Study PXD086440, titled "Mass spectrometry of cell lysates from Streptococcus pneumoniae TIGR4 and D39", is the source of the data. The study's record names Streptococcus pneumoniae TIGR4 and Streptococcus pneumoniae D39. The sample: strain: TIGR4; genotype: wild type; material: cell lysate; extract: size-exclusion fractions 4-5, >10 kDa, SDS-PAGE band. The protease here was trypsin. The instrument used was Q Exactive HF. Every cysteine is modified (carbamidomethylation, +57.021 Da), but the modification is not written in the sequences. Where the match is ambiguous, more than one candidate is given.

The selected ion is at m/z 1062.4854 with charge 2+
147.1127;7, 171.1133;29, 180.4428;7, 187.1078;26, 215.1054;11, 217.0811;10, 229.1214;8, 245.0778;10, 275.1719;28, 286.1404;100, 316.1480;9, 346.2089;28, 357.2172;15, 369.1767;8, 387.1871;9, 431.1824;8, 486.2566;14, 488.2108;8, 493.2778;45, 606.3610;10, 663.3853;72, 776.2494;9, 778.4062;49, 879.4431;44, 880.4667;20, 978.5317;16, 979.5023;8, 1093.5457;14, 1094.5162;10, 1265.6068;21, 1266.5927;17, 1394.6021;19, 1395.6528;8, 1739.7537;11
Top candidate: GLDVTDEEGDDVTN[Deamidated]GIFAGAK (prob. 0.99)
Formula: C89H138N22O38; Calculated mass: 2122.9542 Da; Cleavages seen: 14 of 20; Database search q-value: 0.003; Protein match: Non-heme iron-containing ferritin (SP_1572, A0A0H2UQW0); Species: Streptococcus pneumoniae; Measured neutral mass: 2122.956 Da; Order not fixed by the main ion series: G1-L2, D6-E8, G9-D10, V12-T13, G19-A20
What each peak is: b3+ at 286.1404; y7+ at 663.3853; y8+ at 778.4062; y5+ at 493.2778; b2+ at 171.1133; y3+ at 275.1719; y4+ at 346.2089; y13+ at 1265.6068; y10+ at 978.5317; y11+ at 1093.5457; b5+ at 486.2566; y17+ at 1739.7537; internal-DE at 245.0778; internal-TD at 217.0811; y6+ at 606.3610; internal-DVT at 316.1480; internal-TN[Deamidated]GI at 387.1871; y1+ at 147.1127